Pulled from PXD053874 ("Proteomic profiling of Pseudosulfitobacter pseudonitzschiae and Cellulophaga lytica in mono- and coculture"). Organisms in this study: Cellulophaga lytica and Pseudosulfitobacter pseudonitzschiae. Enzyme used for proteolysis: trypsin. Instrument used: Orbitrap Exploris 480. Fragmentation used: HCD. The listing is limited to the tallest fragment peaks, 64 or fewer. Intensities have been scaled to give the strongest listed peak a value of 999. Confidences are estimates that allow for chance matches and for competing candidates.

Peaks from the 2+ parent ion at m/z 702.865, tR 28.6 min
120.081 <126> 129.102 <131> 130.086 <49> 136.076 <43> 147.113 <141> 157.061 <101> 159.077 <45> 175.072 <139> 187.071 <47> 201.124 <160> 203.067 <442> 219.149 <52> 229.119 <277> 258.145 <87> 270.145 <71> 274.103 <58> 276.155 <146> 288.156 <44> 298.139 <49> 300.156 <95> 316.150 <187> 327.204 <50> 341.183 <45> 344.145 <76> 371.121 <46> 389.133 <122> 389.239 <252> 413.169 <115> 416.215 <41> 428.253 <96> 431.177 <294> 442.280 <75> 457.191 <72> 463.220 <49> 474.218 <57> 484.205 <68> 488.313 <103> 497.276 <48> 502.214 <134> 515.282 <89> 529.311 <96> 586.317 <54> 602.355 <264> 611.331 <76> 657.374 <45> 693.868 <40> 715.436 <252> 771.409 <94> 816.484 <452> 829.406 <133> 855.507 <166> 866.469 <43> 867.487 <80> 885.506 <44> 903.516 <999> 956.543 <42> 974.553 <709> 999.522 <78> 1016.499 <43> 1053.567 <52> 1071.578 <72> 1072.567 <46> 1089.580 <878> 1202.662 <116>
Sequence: SDLDASTLNVIEK (confidence 99%)
PTMs: none
Elemental formula: C59H101N15O24
Calculated mass: 1403.7144 Da
Share of listed intensity explained: 79%
Bond coverage: 11 of 12
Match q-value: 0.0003
Species: Cellulophaga lytica
Measured neutral mass: 1403.715 Da
Peptide ends: one end was not made by the enzyme
Residues whose order the peaks leave open: S1-D2
Peak identities: 903.516 = y8, 1089.580 = y10, 974.553 = y9, 816.484 = y7, 203.067 = b2, 431.177 = b4, 229.119 = DL internal, 602.355 = y5, 715.436 = y6, 389.239 = y3, 316.150 = b3, 201.124 = DL-28 internal, 276.155 = y2, 147.113 = y1, 175.072 = a2, 502.214 = b5, 129.102 = y1-18, 1202.662 = y11, 413.169 = b4-18, 488.313 = y4, 428.253 = TLNV internal, 300.156 = LDA internal, 258.145 = y2-18, 344.145 = DLD internal, 1071.578 = y10-18, 484.205 = b5-18, 274.103 = DAS internal, 474.218 = a5, 327.204 = LNV internal, 130.086 = y1-17, 298.139 = b3-18, 187.071 = DA internal, 159.077 = AS internal, 288.156 = a3, 885.506 = y8-18, 1016.499 = b10, 956.543 = y9-18, 416.215 = STLN internal